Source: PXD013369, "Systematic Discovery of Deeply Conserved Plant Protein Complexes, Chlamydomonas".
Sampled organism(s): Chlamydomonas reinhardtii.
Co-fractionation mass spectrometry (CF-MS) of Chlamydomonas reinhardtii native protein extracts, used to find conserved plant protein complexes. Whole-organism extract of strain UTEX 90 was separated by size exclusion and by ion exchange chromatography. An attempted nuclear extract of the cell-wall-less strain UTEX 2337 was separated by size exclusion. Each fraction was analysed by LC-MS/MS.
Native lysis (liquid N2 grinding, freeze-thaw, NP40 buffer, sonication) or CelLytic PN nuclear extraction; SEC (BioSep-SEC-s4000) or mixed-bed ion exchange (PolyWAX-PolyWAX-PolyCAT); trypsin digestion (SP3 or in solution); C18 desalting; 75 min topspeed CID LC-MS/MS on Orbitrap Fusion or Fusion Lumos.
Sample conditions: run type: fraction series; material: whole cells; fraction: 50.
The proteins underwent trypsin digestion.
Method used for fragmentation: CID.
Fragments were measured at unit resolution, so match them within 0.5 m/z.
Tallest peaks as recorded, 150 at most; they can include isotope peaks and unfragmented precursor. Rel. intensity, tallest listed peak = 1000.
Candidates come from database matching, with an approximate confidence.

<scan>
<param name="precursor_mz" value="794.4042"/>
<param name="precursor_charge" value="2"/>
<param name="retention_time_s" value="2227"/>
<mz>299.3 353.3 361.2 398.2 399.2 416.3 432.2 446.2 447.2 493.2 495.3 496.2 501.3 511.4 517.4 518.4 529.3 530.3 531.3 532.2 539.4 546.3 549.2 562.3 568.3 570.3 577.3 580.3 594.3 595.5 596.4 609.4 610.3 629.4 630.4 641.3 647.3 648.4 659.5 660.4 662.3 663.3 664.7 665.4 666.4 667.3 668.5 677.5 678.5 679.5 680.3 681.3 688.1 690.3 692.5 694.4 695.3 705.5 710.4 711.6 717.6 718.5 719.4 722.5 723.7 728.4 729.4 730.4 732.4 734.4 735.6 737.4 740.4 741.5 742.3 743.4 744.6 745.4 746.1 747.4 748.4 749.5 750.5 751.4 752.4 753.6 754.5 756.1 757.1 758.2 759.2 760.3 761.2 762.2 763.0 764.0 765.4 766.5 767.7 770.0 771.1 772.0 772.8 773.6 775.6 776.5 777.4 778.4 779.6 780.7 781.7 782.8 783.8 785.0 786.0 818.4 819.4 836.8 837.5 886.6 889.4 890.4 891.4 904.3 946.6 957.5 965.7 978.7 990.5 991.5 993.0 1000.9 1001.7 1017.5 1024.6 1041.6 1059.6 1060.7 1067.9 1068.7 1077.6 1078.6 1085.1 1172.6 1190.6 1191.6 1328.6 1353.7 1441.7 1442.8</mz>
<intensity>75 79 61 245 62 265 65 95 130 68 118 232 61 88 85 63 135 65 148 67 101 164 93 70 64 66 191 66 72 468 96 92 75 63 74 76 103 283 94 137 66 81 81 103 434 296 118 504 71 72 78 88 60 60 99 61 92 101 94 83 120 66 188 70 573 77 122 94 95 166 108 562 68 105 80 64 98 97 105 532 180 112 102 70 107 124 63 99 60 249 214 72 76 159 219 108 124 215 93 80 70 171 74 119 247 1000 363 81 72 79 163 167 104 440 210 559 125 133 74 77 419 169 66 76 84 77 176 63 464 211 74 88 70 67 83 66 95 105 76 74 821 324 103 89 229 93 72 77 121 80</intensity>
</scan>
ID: SFYLSTAASEDRLK (0.99)
Mods: none; Explained intensity: 31%; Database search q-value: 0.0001; Source protein: Peptidase C1A papain C-terminal domain-containing protein (CHLRE_01g010832v5, A0A2K3E5G0); Species: Chlamydomonas reinhardtii
Interpreted peaks:
m/z 416.3: y3
m/z 531.3: y4
m/z 660.4: y5
m/z 747.4: y6
m/z 818.4: y7
m/z 889.4: y8
m/z 990.5: y9
m/z 1077.6: y10
m/z 539.4: y10(2+)
m/z 1190.6: y11
m/z 1353.7: y12
m/z 677.5: y12(2+)
m/z 398.2: b3
m/z 511.4: b4
m/z 1172.6: b11
m/z 1328.6: b12
m/z 1441.7: b13
m/z 493.2: b4-H2O
m/z 580.3: b5-H2O
m/z 681.3: b6-H2O
m/z 752.4: b7-H2O
m/z 570.3: a5
m/z 785.0: precursor-H2O(2+)
m/z 532.2: y4 iso1
m/z 748.4: y6 iso1
m/z 819.4: y7 iso1
m/z 890.4: y8 iso1
m/z 991.5: y9 iso1
m/z 1078.6: y10 iso1
m/z 1191.6: y11 iso1
m/z 1442.8: b13 iso1